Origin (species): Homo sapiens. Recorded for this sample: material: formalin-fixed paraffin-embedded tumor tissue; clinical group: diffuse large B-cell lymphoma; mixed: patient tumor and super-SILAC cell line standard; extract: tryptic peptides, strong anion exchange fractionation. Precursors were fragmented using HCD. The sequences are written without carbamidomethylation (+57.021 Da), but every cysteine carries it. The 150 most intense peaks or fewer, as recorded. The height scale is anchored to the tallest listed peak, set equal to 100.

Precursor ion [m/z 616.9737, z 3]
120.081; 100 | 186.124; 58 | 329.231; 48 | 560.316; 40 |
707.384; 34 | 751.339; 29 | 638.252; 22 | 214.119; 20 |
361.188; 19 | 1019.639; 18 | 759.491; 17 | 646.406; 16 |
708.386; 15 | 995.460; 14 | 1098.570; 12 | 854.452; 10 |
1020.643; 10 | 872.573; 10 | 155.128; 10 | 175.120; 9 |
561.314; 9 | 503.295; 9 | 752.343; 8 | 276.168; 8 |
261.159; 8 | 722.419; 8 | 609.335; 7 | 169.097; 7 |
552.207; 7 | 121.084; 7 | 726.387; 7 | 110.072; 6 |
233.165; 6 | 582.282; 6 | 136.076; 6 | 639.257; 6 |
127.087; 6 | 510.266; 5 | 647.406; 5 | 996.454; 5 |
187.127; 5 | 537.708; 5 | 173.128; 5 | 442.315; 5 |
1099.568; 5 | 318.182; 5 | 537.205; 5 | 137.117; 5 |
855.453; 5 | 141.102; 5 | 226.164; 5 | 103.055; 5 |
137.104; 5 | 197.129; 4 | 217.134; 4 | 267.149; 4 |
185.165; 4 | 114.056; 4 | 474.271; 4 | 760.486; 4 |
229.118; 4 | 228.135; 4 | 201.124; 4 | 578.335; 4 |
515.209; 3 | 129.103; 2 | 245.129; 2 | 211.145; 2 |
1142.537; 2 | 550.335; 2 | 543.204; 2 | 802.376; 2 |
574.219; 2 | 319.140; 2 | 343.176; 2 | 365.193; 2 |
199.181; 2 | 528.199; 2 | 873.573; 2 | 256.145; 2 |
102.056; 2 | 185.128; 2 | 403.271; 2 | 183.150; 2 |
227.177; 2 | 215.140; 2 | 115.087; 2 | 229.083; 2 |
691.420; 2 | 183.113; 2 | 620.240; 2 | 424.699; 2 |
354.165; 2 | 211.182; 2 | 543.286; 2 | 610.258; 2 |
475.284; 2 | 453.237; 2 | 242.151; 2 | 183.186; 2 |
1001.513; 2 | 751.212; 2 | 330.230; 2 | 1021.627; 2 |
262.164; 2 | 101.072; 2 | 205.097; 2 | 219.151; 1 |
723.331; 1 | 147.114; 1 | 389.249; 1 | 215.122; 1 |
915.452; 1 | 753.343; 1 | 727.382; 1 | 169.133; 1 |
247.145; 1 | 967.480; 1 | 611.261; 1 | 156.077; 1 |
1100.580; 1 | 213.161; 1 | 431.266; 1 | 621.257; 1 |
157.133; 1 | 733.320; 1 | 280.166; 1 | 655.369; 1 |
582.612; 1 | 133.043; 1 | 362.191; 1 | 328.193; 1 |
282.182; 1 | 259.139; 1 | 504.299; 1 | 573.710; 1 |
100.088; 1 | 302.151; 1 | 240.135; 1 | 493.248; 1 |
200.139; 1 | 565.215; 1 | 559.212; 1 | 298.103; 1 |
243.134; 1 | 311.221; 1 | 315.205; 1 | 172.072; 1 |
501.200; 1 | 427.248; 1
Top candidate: (ac)-ADSANHLPFFFGNITR (confidence 99%)
Modifications: acetylation on the N-terminus; Molecular formula: C85H121N23O24; Error: +2.0 ppm; Intensity explained: 52%; Measured neutral mass: 1847.899 Da
Marked peaks: 110.07 [Imm-H] | 114.06 [b1] | 120.08 [Imm-F] | 121.08 [Imm-F M+1] | 172.07 [int. GN] | 175.12 [y1] | 183.15 [int. LP-CO] | 186.12 [y3-H2O++] | 197.13 [int. IT-H2O] | 200.14 [int. NI-CO] | 205.10 [int. FG] | 211.15 [int. LP] | 215.14 [int. IT] | 217.13 [int. PF-CO] | 228.14 [int. NI] | 229.08 [b2] | 245.13 [int. PF] | 259.14 [y2-NH3] | 276.17 [y2] | 298.10 [b3-H2O] | 319.14 [int. FGN] | 365.19 [int. NHL] | 389.25 [y3] | 424.70 [b8++] | 501.20 [b5] | 503.30 [y4] | 504.30 [y4 M+1] | 543.29 [y5-NH3] | 560.32 [y5] | 561.31 [y5 M+1] | 610.26 [a6] | 620.24 [b6-H2O] | 638.25 [b6] | 639.26 [b6 M+1] | 707.38 [y6] | 708.39 [y6 M+1] | 733.32 [b7-H2O] | 751.34 [b7] | 752.34 [b7 M+1] | 753.34 [b7 M+2] | 854.45 [y7] | 855.45 [y7 M+1] | 995.46 [b9] | 1001.51 [y8] | 1098.57 [y9] | 1099.57 [y9 M+1] | 1100.58 [y9 M+2] | 1142.54 [b10]